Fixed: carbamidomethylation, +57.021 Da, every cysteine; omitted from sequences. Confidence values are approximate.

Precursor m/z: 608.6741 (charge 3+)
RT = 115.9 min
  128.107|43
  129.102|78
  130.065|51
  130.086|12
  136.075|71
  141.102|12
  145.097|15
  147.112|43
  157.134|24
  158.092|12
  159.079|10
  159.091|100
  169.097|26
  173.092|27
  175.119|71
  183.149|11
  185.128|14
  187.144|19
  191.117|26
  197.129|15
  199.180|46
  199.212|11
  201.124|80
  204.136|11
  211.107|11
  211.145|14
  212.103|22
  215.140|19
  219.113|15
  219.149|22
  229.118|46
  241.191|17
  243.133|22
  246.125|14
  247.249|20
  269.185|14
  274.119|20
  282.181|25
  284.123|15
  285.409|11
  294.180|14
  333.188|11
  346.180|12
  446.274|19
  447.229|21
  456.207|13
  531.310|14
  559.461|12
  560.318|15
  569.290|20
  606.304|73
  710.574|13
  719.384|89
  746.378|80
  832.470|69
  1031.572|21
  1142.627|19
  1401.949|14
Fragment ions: a2 145.097, y1-NH3 158.092, b2 173.092, y1 175.119, internal PAI 282.181, internal ADP 284.123, y3 333.188, y4 446.274, b5 456.207, b6 569.290, y5 606.304, y6 719.384, y7 832.470, y10 1142.627
First choice: TADPAILPNVLICLASR
Confidence: 99%
Elemental formula: C80H138N22O24S
Calculated mass: 1822.9975 Da
Error: +1.6 ppm
Explained intensity: 29%
Bond coverage: 10 of 16
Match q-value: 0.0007
Neutral mass: 1823.000 Da

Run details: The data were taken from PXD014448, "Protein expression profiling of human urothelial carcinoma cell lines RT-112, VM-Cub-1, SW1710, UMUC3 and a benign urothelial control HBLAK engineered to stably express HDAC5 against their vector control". Species: Homo sapiens. Experimental condition: strain: UM-UC-3; material: cultured cells; genotype: empty vector control; health: urothelial carcinoma; medium: DMEM GlutaMAX with 10% fetal calf serum. Digest: trypsin. Acquisition details: instrument Q Exactive, fragmentation HCD.